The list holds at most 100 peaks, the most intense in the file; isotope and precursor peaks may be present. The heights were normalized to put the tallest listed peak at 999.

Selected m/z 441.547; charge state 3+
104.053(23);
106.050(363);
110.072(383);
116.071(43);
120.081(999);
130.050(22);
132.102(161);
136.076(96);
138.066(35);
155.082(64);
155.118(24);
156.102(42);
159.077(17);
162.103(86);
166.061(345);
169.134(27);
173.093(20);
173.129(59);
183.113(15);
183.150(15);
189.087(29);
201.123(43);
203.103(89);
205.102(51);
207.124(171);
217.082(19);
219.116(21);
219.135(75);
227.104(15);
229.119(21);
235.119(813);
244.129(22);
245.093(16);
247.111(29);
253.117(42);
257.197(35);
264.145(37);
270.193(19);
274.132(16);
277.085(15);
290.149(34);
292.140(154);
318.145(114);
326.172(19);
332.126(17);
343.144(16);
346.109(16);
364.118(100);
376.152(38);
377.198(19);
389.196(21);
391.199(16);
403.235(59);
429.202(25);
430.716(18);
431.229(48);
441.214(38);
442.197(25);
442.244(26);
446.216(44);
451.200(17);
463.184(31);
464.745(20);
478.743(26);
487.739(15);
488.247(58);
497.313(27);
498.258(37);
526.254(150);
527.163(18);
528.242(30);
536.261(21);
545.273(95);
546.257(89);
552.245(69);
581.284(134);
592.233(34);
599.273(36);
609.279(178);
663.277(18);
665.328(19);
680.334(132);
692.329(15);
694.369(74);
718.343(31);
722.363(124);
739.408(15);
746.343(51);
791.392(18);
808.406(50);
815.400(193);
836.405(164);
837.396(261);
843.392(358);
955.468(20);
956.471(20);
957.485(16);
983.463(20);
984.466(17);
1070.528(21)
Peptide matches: {"PHPGHPGYINFS": "98%"}
Formula: C62H83N17O16
Precursor neutral mass: 1321.619 Da
Identified fragments: immonium F (120.08), b2 (235.12), immonium H (110.07), y1 (106.05), b8 (843.39), a8 (815.40), PGHPGY internal (609.28), a2 (207.12), HPG internal (292.14), b5 (526.25), b7 (680.33), PGY internal (318.15), immonium Y (136.08), PGYIN internal (545.27), PG internal (155.08), PGYI internal (431.23), PGHPG internal (446.22), y2 (253.12), a5 (498.26), b9²⁺ (478.74), HPGH internal (429.20), y10-NH3²⁺ (536.26), b10 (1070.53), b4 (389.20), b9 (956.47), YIN internal (391.20)

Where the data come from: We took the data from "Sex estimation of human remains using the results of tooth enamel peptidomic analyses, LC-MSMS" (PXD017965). This sample is of Homo sapiens origin. Experimental condition: material: tooth enamel (archaeological remains). Measurement was carried out with no protease digestion. What were the spectra measured on? Q Exactive.